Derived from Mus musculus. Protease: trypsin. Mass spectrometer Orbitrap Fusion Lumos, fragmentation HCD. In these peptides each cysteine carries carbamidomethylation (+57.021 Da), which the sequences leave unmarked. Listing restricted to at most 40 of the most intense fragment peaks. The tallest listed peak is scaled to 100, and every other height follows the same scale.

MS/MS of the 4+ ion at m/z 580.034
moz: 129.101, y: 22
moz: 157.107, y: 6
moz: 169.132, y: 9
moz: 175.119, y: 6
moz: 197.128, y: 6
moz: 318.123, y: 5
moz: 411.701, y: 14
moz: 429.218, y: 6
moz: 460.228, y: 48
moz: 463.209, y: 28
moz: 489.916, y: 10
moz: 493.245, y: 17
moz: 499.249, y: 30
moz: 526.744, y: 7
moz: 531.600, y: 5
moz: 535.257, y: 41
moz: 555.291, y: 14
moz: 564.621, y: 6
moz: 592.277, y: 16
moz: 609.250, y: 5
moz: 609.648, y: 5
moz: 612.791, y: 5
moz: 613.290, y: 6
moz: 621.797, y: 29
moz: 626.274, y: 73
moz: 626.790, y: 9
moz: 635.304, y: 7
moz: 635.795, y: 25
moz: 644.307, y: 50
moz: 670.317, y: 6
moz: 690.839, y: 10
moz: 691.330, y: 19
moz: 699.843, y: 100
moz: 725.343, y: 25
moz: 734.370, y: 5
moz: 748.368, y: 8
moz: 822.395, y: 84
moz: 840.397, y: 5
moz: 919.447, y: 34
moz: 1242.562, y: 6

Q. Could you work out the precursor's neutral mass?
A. The neutral mass is 2316.107 Da, from (m/z − 1.00728) × 4.

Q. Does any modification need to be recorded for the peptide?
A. No, none.

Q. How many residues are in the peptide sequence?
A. A total of 20 residues.

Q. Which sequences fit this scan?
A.
* RPMGQMRPDNSKPPVYGACR (high)

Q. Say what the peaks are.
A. y1-18 157.11; internal PV-28 169.13; y1 175.12; internal PV 197.13; y2-17 318.12; y7(2+) 411.70; b7(2+) 429.22; y8(2+) 460.23; y4 463.21; b13(3+) 499.25; b9-17(2+) 526.74; b14(3+) 531.60; b9(2+) 535.26; b15(3+) 564.62; b10(2+) 592.28; y5-17 609.25; y5 626.27; b11-18(2+) 626.79; b11(2+) 635.80; b12-18(2+) 690.84; b12-17(2+) 691.33; b12(2+) 699.84; y6 725.34; b13(2+) 748.37; y7 822.40; b7-17 840.40; y8 919.45

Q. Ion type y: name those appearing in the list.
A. y1, y4, y5, y6, y7 and y8.

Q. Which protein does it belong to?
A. Fumarylacetoacetase (Fah, P35505), residues 175 to 194.